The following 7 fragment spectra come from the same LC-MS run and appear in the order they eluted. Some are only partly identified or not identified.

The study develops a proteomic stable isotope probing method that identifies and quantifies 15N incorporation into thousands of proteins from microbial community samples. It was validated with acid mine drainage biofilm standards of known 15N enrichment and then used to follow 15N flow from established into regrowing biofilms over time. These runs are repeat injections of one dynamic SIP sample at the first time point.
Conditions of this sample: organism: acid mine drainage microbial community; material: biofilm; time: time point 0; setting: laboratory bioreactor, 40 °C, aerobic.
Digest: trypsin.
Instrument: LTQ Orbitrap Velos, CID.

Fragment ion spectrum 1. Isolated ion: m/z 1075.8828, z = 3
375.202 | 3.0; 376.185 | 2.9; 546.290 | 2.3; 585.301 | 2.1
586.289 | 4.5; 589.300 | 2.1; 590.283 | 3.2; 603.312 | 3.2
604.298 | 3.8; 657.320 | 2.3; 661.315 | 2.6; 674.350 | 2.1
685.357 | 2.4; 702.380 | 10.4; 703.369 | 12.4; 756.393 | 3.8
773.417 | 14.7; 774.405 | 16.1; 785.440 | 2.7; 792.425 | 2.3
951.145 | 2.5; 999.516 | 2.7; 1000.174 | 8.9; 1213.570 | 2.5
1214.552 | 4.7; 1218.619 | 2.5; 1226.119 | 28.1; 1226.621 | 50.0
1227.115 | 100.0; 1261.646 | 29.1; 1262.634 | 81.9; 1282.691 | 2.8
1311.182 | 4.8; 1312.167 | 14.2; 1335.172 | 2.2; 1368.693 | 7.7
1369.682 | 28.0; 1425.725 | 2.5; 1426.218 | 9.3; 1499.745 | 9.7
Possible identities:
1) VQFIDVAPQ[Deamidated]QIVSVATAMIPFLEHNDAN[Deamidated]R 30%
2) VQFIDVAPQ[Deamidated]QIVSVATAMIPFLEHN[Deamidated]DANR 30%
3) VQFIDVAPQQIVSVATAMIPFLEHN[Deamidated]DAN[Deamidated]R 10%
4) VQFIDVAPQ[Deamidated]Q[Deamidated]IVSVATAMIPFLEHNDANR 5%
Fragment ions, taking the likeliest candidate: b3 (375.202), FID internal (376.185), b5-H2O (585.301), b5-NH3 (586.289), b5 (603.312), b6-NH3 (685.357), b6 (702.380), b7-NH3 (756.393), b7 (773.417), y26³⁺ (951.145), b9 (999.516), y27³⁺ (1000.174), y10 (1213.570), y22-NH3²⁺ (1218.619), y22²⁺ (1227.115), y23²⁺ (1262.634), y24²⁺ (1312.167), y25²⁺ (1369.682), y26²⁺ (1426.218), y27²⁺ (1499.745)

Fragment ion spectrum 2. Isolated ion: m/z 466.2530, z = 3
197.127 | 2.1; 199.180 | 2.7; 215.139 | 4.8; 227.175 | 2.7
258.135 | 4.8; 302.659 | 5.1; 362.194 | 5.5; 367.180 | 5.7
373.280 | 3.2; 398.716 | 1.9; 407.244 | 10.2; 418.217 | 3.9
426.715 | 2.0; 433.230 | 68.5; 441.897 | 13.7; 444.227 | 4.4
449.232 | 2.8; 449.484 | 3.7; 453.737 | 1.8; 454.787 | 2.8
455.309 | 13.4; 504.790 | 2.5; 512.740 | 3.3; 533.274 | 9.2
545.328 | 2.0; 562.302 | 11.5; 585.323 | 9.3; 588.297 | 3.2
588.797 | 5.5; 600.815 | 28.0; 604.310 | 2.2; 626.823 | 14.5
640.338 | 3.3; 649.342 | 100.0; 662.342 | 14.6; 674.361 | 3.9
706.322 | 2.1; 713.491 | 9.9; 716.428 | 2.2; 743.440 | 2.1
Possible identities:
1) VPFHLQ[Deamidated]EGDIIK 60%
Fragment ions: b2 (197.127), b6²⁺ (362.194), y3 (373.280), b7²⁺ (426.715), y11³⁺ (433.230), b9²⁺ (512.740), y5 (545.328), y10²⁺ (600.815), y11-H2O²⁺ (640.338), y11²⁺ (649.342)

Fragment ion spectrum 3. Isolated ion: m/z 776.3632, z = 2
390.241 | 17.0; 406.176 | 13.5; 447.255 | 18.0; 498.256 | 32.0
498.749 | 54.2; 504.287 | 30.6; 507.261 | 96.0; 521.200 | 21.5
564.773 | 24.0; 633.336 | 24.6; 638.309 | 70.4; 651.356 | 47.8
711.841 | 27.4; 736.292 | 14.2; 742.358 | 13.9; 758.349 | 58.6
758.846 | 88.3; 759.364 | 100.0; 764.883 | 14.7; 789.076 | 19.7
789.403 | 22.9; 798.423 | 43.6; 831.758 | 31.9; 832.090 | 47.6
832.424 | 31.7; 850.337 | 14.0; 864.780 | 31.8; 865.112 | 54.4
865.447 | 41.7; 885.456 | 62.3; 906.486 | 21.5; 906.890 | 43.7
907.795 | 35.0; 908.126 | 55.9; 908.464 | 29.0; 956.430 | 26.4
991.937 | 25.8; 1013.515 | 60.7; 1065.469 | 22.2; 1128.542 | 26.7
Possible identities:
1) Q[Deamidated]FFDQSFFNSKR 99%
Fragment ions: y3 (390.241), b3-H2O (406.176), y8-H2O²⁺ (498.256), y8-NH3²⁺ (498.749), y4 (504.287), y8²⁺ (507.261), b4-H2O (521.200), y9²⁺ (564.773), y10²⁺ (638.309), y5 (651.356), y11²⁺ (711.841), b6-H2O (736.292), y6 (798.423), y7 (885.456), y8 (1013.515), y9 (1128.542)

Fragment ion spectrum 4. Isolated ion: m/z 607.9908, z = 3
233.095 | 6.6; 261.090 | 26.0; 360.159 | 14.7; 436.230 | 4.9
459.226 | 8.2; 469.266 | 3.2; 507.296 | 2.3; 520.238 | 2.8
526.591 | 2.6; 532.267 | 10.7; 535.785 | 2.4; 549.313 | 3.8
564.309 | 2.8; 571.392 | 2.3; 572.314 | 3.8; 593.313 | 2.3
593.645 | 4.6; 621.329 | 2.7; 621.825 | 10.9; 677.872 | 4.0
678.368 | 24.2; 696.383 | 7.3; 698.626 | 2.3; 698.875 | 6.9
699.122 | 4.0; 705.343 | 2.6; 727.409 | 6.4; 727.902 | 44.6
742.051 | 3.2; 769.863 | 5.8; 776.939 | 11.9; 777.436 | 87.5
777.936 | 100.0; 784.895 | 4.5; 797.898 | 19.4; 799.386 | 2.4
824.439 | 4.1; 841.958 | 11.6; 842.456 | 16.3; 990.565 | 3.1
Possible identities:
1) LIPGYEAPVYISWANK picked at isotope +1 50%
2) ELSSRSPGRGFISSVSR 10%
Fragment ions, taking the likeliest candidate: y14³⁺ (532.267), y14²⁺ (797.898)

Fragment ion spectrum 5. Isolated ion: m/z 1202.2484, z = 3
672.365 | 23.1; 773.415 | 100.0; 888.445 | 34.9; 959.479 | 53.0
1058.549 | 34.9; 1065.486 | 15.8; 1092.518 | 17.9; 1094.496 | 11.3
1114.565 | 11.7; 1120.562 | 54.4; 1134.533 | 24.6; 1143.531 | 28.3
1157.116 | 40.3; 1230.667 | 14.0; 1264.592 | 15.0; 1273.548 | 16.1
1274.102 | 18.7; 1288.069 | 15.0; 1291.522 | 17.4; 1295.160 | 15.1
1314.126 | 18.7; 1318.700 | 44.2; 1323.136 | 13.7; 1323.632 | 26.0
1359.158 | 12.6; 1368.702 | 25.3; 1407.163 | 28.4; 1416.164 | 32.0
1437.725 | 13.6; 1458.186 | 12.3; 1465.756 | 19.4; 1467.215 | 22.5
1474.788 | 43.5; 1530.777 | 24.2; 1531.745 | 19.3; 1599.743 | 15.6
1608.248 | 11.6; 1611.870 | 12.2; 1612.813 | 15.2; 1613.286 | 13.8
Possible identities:
1) EDGSGVEGHFQ[Deamidated]FPGALTVYHGVLFVADTPADTIR picked at isotope +1 90%
Fragment ions: y6 (672.365), y7 (773.415), y8 (888.445), y9 (959.479), y10 (1058.549), b20²⁺ (1065.486), y32³⁺ (1120.562), b22-H2O²⁺ (1134.533), b22²⁺ (1143.531), y22²⁺ (1157.116), y23²⁺ (1230.667), b24-H2O²⁺ (1264.592), b12 (1291.522), y24²⁺ (1295.160), b25-H2O²⁺ (1314.126), y12 (1318.700), b25²⁺ (1323.136), b25²⁺ 13C (1323.632), y25²⁺ (1368.702), b27-H2O²⁺ (1407.163), b27²⁺ (1416.164), b28-NH3²⁺ (1458.186), y27²⁺ (1465.756), y14 (1474.788), b31-NH3²⁺ (1599.743), b31²⁺ (1608.248), y15 (1611.870)

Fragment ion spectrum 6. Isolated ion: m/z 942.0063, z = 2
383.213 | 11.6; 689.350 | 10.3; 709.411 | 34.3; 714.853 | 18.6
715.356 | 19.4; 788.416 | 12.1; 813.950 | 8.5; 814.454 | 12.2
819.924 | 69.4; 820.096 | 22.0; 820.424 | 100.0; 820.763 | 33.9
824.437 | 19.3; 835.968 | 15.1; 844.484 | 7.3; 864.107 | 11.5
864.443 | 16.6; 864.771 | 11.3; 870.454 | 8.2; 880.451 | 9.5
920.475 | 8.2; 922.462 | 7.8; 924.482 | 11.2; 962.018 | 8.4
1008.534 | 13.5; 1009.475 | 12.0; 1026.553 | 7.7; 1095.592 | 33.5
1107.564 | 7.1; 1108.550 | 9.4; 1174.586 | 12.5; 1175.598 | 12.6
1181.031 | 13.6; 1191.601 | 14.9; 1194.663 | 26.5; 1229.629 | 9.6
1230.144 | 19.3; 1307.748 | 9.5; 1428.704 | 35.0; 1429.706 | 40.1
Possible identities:
1) PDISYIVSALDNLVAHR 90%
Fragment ions: y3 (383.213), b6 (689.350), y6 (709.411), b7 (788.416), y7 (824.437), y15²⁺ (835.968), y10 (1095.592), b11 (1174.586), b11 13C (1175.598), y11 (1194.663), y12 (1307.748)

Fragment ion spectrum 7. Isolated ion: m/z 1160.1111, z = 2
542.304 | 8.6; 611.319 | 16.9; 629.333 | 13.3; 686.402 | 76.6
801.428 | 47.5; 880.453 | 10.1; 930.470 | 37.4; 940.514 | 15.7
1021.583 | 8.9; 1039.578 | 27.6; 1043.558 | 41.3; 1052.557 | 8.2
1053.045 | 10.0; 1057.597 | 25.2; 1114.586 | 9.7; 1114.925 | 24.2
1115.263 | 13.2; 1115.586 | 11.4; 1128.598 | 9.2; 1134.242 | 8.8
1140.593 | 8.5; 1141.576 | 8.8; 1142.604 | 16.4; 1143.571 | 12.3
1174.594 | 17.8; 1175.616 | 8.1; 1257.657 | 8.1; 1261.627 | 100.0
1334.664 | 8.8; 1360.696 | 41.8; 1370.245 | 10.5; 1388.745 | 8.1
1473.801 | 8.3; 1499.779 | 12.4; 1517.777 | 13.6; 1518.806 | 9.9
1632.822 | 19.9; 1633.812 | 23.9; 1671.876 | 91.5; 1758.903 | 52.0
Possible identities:
1) ITMTLSPTLVSMLEDPLLMGR picked at isotope +1 99%
Fragment ions: b5-H2O (542.304), b6-H2O (629.333), y6 (686.402), y7 (801.428), y8 (930.470), b9-H2O (940.514), b10-H2O (1039.578), y9 (1043.558), b10 (1057.597), y10 (1174.594), b12-H2O (1257.657), y11 (1261.627), y12 (1360.696), b13 (1388.745), b14-H2O (1499.779), b15 (1632.822), b15 13C (1633.812), y15 (1671.876), y16 (1758.903)